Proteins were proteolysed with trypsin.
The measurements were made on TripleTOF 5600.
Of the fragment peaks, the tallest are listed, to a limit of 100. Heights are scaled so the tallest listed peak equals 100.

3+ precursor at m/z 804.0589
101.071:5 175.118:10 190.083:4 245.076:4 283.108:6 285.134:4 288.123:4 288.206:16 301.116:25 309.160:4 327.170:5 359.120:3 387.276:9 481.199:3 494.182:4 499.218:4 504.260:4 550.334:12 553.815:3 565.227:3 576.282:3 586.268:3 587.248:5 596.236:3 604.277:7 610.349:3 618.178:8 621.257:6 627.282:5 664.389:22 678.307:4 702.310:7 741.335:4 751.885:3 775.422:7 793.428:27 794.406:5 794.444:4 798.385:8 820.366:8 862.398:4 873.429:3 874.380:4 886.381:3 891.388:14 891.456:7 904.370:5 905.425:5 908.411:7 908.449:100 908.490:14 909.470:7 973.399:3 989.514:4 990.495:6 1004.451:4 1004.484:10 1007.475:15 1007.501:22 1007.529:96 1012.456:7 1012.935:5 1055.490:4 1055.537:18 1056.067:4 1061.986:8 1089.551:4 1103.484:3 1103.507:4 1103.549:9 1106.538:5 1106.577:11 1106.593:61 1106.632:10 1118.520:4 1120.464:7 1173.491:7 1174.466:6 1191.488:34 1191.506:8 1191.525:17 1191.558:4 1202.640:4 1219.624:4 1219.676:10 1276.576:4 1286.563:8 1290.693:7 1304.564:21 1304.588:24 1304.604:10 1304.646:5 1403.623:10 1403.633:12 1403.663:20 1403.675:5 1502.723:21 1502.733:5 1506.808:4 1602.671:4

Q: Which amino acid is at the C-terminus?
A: It is arginine (R).

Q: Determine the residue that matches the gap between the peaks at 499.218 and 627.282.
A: The residue matching the gap of 128.064 is glutamine (Q), residue mass 128.059.

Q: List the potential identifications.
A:
* DGQPTQGGYSEAIVVDENYVLR (99%)

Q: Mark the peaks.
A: y1 = 175.118, y2 = 288.206, y3 = 387.276, y4 = 550.334, y5 = 664.389, y6 = 793.428, y7 = 908.449, y8 = 1007.529, y8^2 = 504.260, y9 = 1106.577, y10 = 1219.676, y10^2 = 610.349, y11 = 1290.693, y13 = 1506.808, y19^2 = 1055.537, b3 = 301.116, b5 = 499.218, b6 = 627.282, b8 = 741.335, b9 = 904.370, b11 = 1120.464, b12 = 1191.488, b13 = 1304.564, b14 = 1403.633, b15 = 1502.723, y6-H2O = 775.422, y8-H2O = 989.514, y8-NH3 = 990.495, y9-NH3 = 1089.551, y10-NH3 = 1202.640, b3-H2O = 283.108, b5-H2O = 481.199, b9-H2O = 886.381, b10-H2O = 973.399, b12-H2O = 1173.491, b12-NH3 = 1174.466, b13-H2O = 1286.563, precursor-NH3^3 = 798.385, int(DE) = 245.076, int(SEA) = 288.123, int(QPT-H2O) = 309.160, int(QPT) = 327.170, int(DEN) = 359.120, int(PTQGGY) = 604.277, imm(Q) = 101.071

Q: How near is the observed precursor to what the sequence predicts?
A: The mass error is +4.2 ppm, as the calculated m/z is 804.0556.

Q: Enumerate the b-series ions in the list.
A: b3, b5, b6, b8, b9, b11, b12, b13, b14 and b15.

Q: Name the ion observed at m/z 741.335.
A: The peak at m/z 741.335 is the ion b8, which here means the first 8 residues (DGQPTQGG), charge 1+.